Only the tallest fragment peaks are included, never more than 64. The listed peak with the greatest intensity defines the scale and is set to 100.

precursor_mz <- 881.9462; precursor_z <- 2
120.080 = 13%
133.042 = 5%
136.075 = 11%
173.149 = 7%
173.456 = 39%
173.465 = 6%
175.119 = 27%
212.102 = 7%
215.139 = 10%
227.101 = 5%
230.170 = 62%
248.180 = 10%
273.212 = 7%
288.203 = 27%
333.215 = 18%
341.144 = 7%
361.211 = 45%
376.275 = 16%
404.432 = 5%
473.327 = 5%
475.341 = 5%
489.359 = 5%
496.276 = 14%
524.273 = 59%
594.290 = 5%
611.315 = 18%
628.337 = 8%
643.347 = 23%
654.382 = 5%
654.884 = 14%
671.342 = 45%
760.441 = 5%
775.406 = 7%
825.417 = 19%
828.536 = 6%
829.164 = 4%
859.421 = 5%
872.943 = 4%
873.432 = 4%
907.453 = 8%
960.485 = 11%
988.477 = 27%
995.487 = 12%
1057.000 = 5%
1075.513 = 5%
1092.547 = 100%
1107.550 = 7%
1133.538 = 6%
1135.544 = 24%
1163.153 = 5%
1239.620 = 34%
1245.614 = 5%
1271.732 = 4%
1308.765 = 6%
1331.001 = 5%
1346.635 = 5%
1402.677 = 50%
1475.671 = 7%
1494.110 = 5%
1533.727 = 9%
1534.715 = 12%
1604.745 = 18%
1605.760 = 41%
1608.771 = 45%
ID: (tmt)-MYFPGYFPNELR
Probability correct: 99%
PTMs: a TMT 6/10/11-plex tag on the N-terminus | Cleavages seen: 10 of 11 | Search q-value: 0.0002 | Species: Homo sapiens | Order not shown by the fragments: P8-N9
Peak labels: y9 at 1092.547; whole tag at 230.170; b2 at 524.273; y11 at 1402.677; b3 at 671.342; b1 at 361.211; y10 at 1239.620; y1 at 175.119; y2 at 288.203; b6 at 988.477; b7 at 1135.544; a3 at 643.347; b5 at 825.417; y5-NH3 at 611.315; a1 at 333.215; a2 at 496.276; imm(F) at 120.080; y8 at 995.487; a6 at 960.485; imm(Y) at 136.075; y5 at 628.337; int. PNE at 341.144; b10 at 1475.671; y6 at 775.406; int. PN at 212.102; a7 at 1107.550; y9-NH3 at 1075.513; b9 at 1346.635; parent-NH3^2+ at 873.432; parent-H2O^2+ at 872.943

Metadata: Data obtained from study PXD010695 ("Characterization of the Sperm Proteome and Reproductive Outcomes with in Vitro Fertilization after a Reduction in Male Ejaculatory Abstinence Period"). Organism of origin: Homo sapiens. Conditions of this sample: material: sperm from semen; clinical group: normal. Proteins were cut into peptides with trypsin. Precursors were fragmented using HCD; instrument: Orbitrap Fusion.